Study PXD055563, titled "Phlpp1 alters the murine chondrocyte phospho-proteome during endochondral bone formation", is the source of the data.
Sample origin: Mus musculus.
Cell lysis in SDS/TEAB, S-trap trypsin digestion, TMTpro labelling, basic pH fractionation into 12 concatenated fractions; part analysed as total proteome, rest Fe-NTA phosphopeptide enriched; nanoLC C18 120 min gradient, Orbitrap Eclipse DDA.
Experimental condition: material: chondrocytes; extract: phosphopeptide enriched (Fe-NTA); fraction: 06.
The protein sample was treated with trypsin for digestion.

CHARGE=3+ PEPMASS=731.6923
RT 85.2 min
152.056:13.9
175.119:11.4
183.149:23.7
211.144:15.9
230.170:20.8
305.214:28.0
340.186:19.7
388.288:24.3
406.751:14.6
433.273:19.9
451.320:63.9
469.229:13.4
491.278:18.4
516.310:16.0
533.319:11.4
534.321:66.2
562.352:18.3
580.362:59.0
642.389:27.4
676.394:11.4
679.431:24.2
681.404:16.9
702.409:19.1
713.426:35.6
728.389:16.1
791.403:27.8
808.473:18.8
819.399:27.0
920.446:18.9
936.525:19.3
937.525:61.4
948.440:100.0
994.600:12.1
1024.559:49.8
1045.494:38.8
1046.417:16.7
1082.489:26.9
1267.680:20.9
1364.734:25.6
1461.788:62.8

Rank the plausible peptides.
- [TMTpro]-ADVS[Phospho]C[Carbamidomethyl]EPLEEVEK[TMTpro], probability 0.99

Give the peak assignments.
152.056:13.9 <none>
175.119:11.4 <none>
183.149:23.7 <none>
211.144:15.9 <none>
230.170:20.8 <none>
305.214:28.0 <cleaved tag>
340.186:19.7 <EPL internal>
388.288:24.3 <none>
406.751:14.6 <none>
433.273:19.9 <none>
451.320:63.9 <y(1)>
469.229:13.4 <EPLE internal>
491.278:18.4 <b(2)>
516.310:16.0 <none>
533.319:11.4 <none>
534.321:66.2 <none>
562.352:18.3 <a(3)>
580.362:59.0 <y(2)>
642.389:27.4 <none>
676.394:11.4 <none>
679.431:24.2 <y(3)>
681.404:16.9 <none>
702.409:19.1 <none>
713.426:35.6 <none>
728.389:16.1 <none>
791.403:27.8 <none>
808.473:18.8 <y(4)>
819.399:27.0 <b(5)-H3PO4>
920.446:18.9 <none>
936.525:19.3 <none>
937.525:61.4 <none>
948.440:100.0 <b(6)-H3PO4>
994.600:12.1 <none>
1024.559:49.8 <none>
1045.494:38.8 <b(7)-H3PO4>
1046.417:16.7 <b(6)>
1082.489:26.9 <none>
1267.680:20.9 <none>
1364.734:25.6 <none>
1461.788:62.8 <none>

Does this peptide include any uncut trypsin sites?
No site was missed.